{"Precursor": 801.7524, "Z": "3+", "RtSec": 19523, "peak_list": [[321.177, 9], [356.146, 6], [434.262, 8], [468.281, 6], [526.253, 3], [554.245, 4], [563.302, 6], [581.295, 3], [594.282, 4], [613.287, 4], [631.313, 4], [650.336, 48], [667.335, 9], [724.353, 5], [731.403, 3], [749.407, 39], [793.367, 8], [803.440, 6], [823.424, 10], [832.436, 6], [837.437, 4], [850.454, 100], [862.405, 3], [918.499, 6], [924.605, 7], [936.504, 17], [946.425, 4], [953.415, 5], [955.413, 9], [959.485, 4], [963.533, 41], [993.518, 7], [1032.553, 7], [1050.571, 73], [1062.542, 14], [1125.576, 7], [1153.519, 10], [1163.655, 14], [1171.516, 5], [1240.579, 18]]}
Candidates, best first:
1. LGVPTPEELGSC(cam)LSITVSEISSK [very high]
Formula: C103H175N25O38S
Calculated monoisotopic mass: 2402.2251 Da
Share of listed intensity explained: 84%
Bond coverage: 13 of 22
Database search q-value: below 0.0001
Order not shown by the fragments: L1-T5, P6-E8, S11-C12, S21-K23
Fragment assignments:
321.177,y(3)
434.262,y(4)
563.302,y(5)
650.336,y(6)
749.407,y(7)
850.454,y(8)
963.533,y(9)
1050.571,y(10)
1163.655,y(11)
468.281,b(5)
823.424,b(8)
936.504,b(9)
993.518,b(10)
1240.579,b(12)
731.403,y(7)-H2O
832.436,y(8)-H2O
1032.553,y(10)-H2O
959.485,y(18)-H2O++
918.499,b(9)-H2O
1062.542,b(11)-H2O
356.146,internal-PEE
526.253,internal-PEELG
554.245,internal-PTPEE
613.287,internal-PEELGS
667.335,internal-PTPEEL

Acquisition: Species in the dataset: Homo sapiens and Toxoplasma gondii RH. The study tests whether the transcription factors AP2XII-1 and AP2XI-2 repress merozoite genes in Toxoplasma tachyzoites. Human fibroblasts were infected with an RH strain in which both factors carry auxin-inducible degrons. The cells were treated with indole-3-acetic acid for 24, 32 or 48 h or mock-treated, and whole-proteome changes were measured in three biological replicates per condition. The sample: strain: RH AP2XII-1 mAID / AP2XI-2 mAID; material: infected human foreskin fibroblast cells; genotype: AP2XII-1 and AP2XI-2 conditional double knockdown (auxin-inducible degron); treatment: indole-3-acetic acid (AP2 depletion); time: 48 h; medium: DMEM with 10% fetal bovine serum. The protein sample was treated with trypsin for digestion. The instrument was Q Exactive HF.